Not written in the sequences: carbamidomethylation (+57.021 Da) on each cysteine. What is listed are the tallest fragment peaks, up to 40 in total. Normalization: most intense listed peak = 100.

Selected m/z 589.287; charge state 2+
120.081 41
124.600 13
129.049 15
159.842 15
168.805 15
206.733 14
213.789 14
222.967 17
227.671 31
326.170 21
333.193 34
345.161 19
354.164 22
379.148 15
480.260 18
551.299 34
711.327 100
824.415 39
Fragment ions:
333.193 → y2 +WK
480.260 → y3 +F
551.299 → y4 +A
711.327 → y5 +C
824.415 → y6 +L
354.164 → b3 +[-17.0265]-QEL
326.170 → a3
345.161 → int LCA
120.081 → immonium F
Candidate: [-17.0265]-QELLCAFWK
How sure: 0.99
Lower-ranked matches: nothing close
Elemental formula: C56H80N12O14S
Calculated mass: 1176.5638 Da
Explained intensity: 69%
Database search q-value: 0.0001
From protein: Adhesion G protein-coupled receptor E5 (ADGRE5, P48960)
Protein positions: 491-499
Precursor neutral mass: 1176.559 Da
Residues whose order the peaks leave open: Q1-L3, W8-K9

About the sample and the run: Source species: Homo sapiens. Peptides were generated by digestion with trypsin. The fragmentation method was HCD, and the measurements were made on Orbitrap Exploris 480.